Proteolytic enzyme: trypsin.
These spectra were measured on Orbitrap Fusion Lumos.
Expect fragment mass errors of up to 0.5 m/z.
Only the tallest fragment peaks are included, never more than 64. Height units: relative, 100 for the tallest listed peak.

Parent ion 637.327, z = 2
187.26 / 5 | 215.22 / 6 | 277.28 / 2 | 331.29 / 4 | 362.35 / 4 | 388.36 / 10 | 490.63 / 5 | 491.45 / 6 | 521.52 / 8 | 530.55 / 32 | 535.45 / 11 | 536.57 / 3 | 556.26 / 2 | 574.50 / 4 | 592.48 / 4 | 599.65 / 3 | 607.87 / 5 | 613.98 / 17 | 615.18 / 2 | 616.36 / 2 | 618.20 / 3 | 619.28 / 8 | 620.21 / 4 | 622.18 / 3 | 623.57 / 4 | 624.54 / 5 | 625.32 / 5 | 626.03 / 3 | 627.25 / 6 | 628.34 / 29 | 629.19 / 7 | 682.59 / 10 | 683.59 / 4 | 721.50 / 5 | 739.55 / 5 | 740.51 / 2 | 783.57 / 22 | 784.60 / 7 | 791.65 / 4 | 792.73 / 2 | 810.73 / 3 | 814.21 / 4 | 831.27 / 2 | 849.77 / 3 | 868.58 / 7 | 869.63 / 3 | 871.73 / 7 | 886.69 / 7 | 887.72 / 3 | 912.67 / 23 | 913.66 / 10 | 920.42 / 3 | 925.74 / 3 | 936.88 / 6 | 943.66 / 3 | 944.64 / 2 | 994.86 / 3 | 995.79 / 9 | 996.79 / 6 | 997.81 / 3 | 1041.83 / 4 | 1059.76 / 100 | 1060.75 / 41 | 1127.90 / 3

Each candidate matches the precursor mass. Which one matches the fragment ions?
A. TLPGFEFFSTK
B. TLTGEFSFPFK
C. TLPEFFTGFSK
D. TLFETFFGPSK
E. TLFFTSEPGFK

D
In terms of matched b and y ions, the counts are 6 for A, 5 for B, 4 for C, 16 for D and 6 for E.

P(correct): 99%
Annotation: 1059.76 y9; 1060.75 y9 13C; 530.55 y9++; 628.34 parent-H2O++; 912.67 y8; 783.57 y7; 535.45 y5; 388.36 y4; 682.59 y6; 913.66 y8 13C; 521.52 y9-H2O++; 886.69 b7; 784.60 y7 13C; 868.58 b7-H2O; 491.45 b4; 215.22 b2; 739.55 b6; 187.26 a2; 721.50 b6-H2O; 592.48 b5; 574.50 b5-H2O; 683.59 y6 13C; 331.29 y3; 362.35 b3; 536.57 y5 13C; 943.66 b8; 887.72 b7 13C; 869.63 b7-H2O 13C; 740.51 b6 13C; 944.64 b8 13C